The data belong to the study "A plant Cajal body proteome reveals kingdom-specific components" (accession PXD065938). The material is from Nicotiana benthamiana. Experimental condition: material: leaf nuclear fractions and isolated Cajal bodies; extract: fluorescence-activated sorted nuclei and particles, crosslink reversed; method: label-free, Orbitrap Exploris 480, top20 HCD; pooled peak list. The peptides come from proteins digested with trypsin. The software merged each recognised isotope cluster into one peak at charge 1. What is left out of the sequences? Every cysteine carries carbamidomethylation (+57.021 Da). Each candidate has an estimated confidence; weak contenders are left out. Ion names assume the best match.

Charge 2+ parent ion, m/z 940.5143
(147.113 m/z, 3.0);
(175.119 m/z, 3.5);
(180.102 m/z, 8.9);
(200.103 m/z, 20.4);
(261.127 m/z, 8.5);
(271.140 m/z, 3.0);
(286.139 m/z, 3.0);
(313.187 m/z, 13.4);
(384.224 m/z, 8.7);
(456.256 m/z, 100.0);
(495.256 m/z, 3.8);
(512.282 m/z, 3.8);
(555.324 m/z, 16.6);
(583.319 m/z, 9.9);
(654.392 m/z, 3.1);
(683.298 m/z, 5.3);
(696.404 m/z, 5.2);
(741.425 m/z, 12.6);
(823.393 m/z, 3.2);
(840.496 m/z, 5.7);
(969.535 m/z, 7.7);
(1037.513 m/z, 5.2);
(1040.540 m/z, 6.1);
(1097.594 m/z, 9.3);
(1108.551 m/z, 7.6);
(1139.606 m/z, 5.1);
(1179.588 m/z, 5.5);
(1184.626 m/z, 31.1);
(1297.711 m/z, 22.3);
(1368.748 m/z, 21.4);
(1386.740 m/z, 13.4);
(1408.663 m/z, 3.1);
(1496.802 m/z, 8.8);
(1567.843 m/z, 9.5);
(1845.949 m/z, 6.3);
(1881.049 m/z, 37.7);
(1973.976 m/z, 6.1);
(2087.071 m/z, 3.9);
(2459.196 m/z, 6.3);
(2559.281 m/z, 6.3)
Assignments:
y4	456.256
y11	1184.626
y12	1297.711
y13	1368.748
b2	200.103
y5	555.324
b3	313.187
y7	741.425
b6	583.319
y15	1567.843
y10	1097.594
y14	1496.802
b4	384.224
y9	969.535
b10	1040.540
y8	840.496
b7	696.404
b11	1139.606
b5-NH3	495.256
b5	512.282
y1	175.119
y6	654.392
int AQA	271.140
Rank 1: AQIAQALSQEVSVVPPSR
Confidence in the match: 99%
Mods: none
Molecular formula: C81H138N24O27
Precursor mass error: -1.2 ppm
Intensity explained: 71%
Order not shown by the fragments: A1-Q2, P15-S17